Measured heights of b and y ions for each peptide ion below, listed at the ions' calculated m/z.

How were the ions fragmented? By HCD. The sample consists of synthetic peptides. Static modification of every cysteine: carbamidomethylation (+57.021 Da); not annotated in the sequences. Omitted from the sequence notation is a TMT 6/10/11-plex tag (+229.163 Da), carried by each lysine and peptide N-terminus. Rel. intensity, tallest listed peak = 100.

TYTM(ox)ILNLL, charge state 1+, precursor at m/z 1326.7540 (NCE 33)
331.218 43 b1+
494.281 53 b2+
595.329 95 b3+
742.364 100 b4+
855.448 78 b5+
968.532 56 b6+
1082.575 64 b7+
1195.659 31 b8+

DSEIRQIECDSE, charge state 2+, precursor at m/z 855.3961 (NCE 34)
148.060 9 y1+
235.092 12 y2+
345.197 44 b1+
350.119 2 y3+
432.229 12 b2+
479.761 13 b6++
510.150 5 y4+
536.303 6 b7++
561.272 60 b3+
600.825 27 b8++
639.193 1 y5+
674.356 25 b4+
680.840 9 b9++
738.354 100 b10++
781.870 9 b11++
830.457 8 b5+
958.516 1 b6+
1036.436 4 y8+
1071.600 2 b7+
1149.521 18 y9+
1200.642 3 b8+
1278.563 2 y10+
1365.595 19 y11+
1475.700 1 b10+

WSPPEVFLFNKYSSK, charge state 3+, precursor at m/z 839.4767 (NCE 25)
376.276 9 y1+
416.250 42 b1+
463.308 5 y2+
503.282 51 b2+
535.834 7 y5++
550.340 13 y3+
592.856 9 y6++
666.390 10 y7++
713.403 16 y4+
722.932 6 y8++
796.466 11 y9++
826.430 8 b5+
846.000 12 y10++
902.514 18 b11++
959.048 11 y12++
984.045 16 b12++
1007.574 100 y13++
1027.561 8 b13++
1051.090 74 y14++
1071.077 9 b14++
1072.567 6 b7+
1184.704 6 y6+